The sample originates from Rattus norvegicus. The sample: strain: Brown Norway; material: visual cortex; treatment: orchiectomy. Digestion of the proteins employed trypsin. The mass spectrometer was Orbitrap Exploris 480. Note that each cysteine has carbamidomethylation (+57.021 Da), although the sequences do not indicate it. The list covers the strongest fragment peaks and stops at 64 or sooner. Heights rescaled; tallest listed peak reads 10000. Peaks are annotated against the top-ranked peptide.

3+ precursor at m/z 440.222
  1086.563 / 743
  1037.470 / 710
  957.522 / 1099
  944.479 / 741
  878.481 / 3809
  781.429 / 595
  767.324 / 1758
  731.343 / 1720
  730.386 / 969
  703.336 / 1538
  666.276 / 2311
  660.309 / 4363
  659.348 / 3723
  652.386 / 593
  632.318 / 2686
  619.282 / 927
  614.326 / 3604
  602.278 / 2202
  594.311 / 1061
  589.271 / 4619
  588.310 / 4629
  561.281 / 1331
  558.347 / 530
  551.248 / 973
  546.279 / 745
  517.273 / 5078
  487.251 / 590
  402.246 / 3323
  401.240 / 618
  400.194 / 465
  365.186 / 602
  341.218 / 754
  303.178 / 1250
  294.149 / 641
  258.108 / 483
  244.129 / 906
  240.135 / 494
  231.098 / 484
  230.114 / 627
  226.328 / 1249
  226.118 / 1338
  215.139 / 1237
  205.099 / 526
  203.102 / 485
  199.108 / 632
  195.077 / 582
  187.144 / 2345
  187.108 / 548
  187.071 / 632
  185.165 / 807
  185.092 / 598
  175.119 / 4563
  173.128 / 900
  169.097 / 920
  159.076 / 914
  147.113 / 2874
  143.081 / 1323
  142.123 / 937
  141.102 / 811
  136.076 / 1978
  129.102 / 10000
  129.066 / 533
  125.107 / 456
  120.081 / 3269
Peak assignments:
175.119	y1
303.178	y2
402.246	y3
517.273	y4
588.310	y5
659.348	y6
730.386	y7
589.271	b5
660.309	b6
561.281	a5
632.318	a6
258.108	int. AAD
Top candidate: RMTEAAAADVQR
Confidence in the match: 99%
Chemical formula: C52H91N19O19S; Calculated mass: 1317.6459 Da; Intensity explained: 35%; Species: Rattus norvegicus; Stretches of unproven order: R1-A5